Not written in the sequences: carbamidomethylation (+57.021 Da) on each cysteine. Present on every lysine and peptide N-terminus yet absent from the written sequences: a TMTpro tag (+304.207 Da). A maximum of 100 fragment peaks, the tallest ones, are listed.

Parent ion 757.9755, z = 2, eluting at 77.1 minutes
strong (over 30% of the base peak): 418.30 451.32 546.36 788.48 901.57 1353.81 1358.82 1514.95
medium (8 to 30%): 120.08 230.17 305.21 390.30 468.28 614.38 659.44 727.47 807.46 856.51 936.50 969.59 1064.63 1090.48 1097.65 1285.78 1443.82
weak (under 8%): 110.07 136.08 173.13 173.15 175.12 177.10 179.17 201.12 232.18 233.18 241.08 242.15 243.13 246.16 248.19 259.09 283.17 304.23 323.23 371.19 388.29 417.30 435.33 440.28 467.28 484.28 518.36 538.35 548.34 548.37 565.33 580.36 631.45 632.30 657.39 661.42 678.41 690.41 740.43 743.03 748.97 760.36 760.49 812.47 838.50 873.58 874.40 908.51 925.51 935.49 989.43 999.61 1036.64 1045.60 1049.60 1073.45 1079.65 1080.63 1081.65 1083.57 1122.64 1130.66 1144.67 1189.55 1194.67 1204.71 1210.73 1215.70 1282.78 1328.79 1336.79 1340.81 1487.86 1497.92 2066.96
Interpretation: LQLELYK
Confidence: 0.99
Modifications: only the fixed ones; Chemical formula: C59[13C]14H121N11[15N]4O18; Backbone bonds with an ion: 6 of 6; Measured neutral mass: 1513.936 Da; Order taken from the database: none
Peak labels:
immonium Y: 136.08
whole tag: 305.21
internal QLE: 371.19
a(1): 390.30
b(1): 418.30
y(1): 451.32
internal QLEL: 484.28
a(2): 518.36
b(2): 546.36
y(2): 614.38
a(3): 631.45
b(3): 659.44
y(3): 727.47
p-H2O^2: 748.97
a(4): 760.49
b(4): 788.48
y(4)-H2O: 838.50
y(4): 856.51
a(5): 873.58
b(5): 901.57
y(5): 969.59
a(6): 1036.64
b(6): 1064.63
y(6)-H2O: 1079.65
y(6)-NH3: 1080.63
y(6): 1097.65
p: 1514.95

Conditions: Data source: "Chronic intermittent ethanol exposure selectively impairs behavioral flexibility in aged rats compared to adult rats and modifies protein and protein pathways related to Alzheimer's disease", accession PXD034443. The sample derives from Rattus norvegicus. The sample: material: hippocampus; time: young adult (8 weeks old at start); tmt mix: ethanol gavage and water gavage rats; fraction: 14. Protease for the digest: trypsin. The instrument was Q Exactive HF.